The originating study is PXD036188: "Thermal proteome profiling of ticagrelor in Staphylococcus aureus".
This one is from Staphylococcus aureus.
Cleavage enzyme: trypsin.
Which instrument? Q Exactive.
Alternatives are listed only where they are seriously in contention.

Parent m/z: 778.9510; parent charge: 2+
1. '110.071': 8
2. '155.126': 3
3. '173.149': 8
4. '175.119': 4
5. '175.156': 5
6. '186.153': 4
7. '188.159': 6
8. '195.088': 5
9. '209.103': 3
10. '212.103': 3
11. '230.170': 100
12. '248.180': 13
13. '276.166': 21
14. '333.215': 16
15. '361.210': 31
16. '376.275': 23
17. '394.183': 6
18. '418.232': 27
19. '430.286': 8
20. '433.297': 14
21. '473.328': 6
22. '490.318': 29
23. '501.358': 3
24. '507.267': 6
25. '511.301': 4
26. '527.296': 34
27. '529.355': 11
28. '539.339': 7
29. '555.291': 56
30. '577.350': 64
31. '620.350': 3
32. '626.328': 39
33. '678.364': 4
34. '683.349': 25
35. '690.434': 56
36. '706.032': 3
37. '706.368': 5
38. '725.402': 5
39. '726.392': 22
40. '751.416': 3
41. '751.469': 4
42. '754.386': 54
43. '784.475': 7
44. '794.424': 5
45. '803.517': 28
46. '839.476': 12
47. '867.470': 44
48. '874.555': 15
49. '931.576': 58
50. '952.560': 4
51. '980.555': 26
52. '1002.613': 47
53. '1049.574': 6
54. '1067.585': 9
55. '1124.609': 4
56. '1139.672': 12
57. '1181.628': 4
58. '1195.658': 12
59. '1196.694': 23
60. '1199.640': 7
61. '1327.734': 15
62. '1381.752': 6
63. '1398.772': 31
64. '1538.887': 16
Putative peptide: (tmt)-MGHAGAIISGGK(tmt), 99%
Calculated mass: 1555.8910 Da; Mass error: -2.3 ppm; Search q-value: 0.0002; Protein match: Succinate--CoA ligase [ADP-forming] subunit alpha (sucD, P66866); Order not shown by the fragments: none
Peak identities: 376.275 (y1+); 433.297 (y2+); 490.318 (y3+); 577.350 (y4+); 690.434 (y5+); 803.517 (y6+); 874.555 (y7+); 931.576 (y8+); 1002.613 (y9+); 1139.672 (y10+); 1196.694 (y11+); 361.210 (b1+); 418.232 (b2+); 555.291 (b3+); 626.328 (b4+); 683.349 (b5+); 754.386 (b6+); 867.470 (b7+); 980.555 (b8+); 1067.585 (b9+); 1124.609 (b10+); 1181.628 (b11+); 1049.574 (b9-H2O+); 333.215 (a1+); 527.296 (a3+); 726.392 (a6+); 839.476 (a7+); 952.560 (a8+); 195.088 (int GH); 209.103 (int HA); 110.071 (imm. H); 230.170 (intact tag)